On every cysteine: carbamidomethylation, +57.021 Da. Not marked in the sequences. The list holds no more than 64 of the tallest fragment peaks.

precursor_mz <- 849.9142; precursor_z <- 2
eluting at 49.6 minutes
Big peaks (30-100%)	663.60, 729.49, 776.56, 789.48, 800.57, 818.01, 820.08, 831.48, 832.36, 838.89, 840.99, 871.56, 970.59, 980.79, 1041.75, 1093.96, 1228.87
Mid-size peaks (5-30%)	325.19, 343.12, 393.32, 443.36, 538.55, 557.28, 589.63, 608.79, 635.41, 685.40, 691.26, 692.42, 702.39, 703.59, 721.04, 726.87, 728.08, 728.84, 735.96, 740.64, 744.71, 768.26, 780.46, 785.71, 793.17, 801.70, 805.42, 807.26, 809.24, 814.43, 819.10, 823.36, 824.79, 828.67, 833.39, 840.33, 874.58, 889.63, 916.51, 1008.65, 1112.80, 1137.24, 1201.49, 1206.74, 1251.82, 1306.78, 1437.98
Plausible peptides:
* NM[Oxidation]GESALGM[Oxidation]IGIQFAK (confidence 0.99)
Precursor error: +1.3 ppm
Share of listed intensity explained: 21%
Backbone bonds with an ion: 8 of 15
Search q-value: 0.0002
Peaks accounted for:
- 663.60: y6
- 980.79: y9
- 1093.96: y10
- 1251.82: y12
- 691.26: y13^2+
- 1437.98: y14
- 793.17: y15^2+
- 1206.74: b12
- 702.39: b7-17
- 589.63: y5-17 or b6-17
- 776.56: b8 or y7
- 840.99: p-18^2+

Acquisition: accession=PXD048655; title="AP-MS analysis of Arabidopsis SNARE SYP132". Material from Arabidopsis thaliana was analysed. Experimental condition: material: plasma membrane fraction, GFP-trap co-immunoprecipitate. Cleaved with trypsin. The mass spectrometer used was LTQ Orbitrap Elite, with CID as the fragmentation method. MS2 resolution: low (0.5 m/z tolerance).